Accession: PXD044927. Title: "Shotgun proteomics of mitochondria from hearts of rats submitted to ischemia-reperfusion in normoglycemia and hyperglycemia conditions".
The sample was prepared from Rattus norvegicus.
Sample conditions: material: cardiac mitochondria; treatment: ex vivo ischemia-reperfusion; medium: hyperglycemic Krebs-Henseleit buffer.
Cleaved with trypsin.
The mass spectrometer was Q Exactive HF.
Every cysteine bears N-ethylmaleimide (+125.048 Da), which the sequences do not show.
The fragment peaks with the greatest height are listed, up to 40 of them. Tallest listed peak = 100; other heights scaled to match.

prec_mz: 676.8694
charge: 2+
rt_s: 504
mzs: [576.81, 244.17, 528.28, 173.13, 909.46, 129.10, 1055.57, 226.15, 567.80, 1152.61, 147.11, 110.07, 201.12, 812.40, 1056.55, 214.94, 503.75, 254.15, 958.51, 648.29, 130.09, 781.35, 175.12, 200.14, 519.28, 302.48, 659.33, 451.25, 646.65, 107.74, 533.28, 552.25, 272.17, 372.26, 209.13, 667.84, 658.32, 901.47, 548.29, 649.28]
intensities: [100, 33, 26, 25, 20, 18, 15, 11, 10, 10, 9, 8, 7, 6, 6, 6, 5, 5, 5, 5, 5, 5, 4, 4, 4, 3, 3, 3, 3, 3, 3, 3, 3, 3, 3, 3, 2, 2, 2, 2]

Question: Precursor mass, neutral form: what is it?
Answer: 1351.724 Da = 2 × (m/z − 1.00728).

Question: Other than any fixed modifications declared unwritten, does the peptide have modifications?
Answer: No, there is none to report.

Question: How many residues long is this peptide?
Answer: Length: 12 residues.

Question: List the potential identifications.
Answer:
#1 SLPPGHYTQKPK (confidence 99%)

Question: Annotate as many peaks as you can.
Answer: 147.11 [y1+], 244.17 [y2+], 372.26 [y3+], 451.25 [y7++], 958.51 [y8+], 1055.57 [y9+], 528.28 [y9++], 1152.61 [y10+], 576.81 [y10++], 201.12 [b2+], 129.10 [y1-H2O+], 130.09 [y1-NH3+], 226.15 [y2-H2O+], 519.28 [y9-H2O++], 567.80 [y10-H2O++], 173.13 [a2+], 110.07 [H immonium]

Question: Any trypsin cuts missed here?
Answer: No site was missed.

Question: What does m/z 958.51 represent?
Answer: At m/z 958.51: y8+, corresponding to the last 8 residues (GHYTQKPK), charge 1+.